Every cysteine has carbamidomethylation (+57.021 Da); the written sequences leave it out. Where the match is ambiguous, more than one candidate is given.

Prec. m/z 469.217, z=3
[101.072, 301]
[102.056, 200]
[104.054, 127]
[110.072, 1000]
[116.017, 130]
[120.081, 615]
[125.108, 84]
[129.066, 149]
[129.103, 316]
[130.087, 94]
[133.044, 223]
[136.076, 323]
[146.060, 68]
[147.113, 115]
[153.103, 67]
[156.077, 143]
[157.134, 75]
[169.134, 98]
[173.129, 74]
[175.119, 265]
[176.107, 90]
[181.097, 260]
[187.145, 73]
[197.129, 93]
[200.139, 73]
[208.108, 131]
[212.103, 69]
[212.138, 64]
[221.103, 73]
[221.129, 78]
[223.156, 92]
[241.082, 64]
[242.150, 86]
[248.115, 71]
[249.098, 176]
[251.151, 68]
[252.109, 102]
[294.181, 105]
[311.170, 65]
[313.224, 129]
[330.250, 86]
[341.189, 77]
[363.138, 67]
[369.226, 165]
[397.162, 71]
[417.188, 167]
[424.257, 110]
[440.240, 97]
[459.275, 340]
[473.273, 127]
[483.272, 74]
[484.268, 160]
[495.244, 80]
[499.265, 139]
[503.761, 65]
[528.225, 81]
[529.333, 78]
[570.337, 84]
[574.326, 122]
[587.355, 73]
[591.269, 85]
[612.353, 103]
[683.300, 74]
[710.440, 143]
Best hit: KALQECMQHNF (less likely, 30%)
Peak annotations: imm(Q) 101.072 | imm(E) 102.056 | imm(M) 104.054 | imm(H) 110.072 | imm(F) 120.081 | imm(C(cam)) 133.044 | b2 200.139 | b4-H2O^2 212.138 | b3 313.224 | int MQH 397.162 | y3 417.188 | b4-NH3 424.257 | y4-NH3 528.225

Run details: The enzyme used for digestion was trypsin. The fragmentation method was HCD, and the measurements were made on Q Exactive HF.